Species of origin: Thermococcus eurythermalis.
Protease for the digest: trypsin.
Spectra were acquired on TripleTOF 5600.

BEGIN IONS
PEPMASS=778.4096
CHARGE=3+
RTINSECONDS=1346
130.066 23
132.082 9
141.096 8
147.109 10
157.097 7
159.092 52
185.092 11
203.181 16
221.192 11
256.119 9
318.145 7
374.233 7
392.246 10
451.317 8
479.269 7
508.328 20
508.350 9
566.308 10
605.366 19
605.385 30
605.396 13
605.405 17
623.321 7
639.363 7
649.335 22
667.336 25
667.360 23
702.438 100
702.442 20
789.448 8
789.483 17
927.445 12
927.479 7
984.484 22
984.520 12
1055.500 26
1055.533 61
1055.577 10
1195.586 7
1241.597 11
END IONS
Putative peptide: [iTRAQ8plex]-SSSTPYGAWTTTSPPGK[iTRAQ8plex]
Conf.: very strong
Not ruled out: none close
Molecular formula: C90[13C]14H161N25[15N]2O33
Calculated monoisotopic mass: 2332.2160 Da
Precursor mass error: -3.9 ppm
Explained intensity: 46%
Bonds covered: 13 of 16
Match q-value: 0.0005
From protein: Pyruvate ferredoxin oxidoreductase (TEU_01655, A0A097QRN9)
Position in protein: 149-165
Marked peaks: 1055.533 b(8)+, 159.092 Imm-W, 667.360 b(4)+, 984.484 b(7)+, 649.335 b(4)-H2O+, 702.442 y(4)+, 789.483 y(5)+, 605.396 y(3)+, 185.092 internal SP, 1241.597 b(9)+, 566.308 b(3)+, 392.246 b(1)+, 508.350 y(2)+, 451.317 y(1)+, 479.269 b(2)+, 639.363 a(4)+, 318.145 internal PYG, 157.097 internal SP-CO, 927.479 b(6)+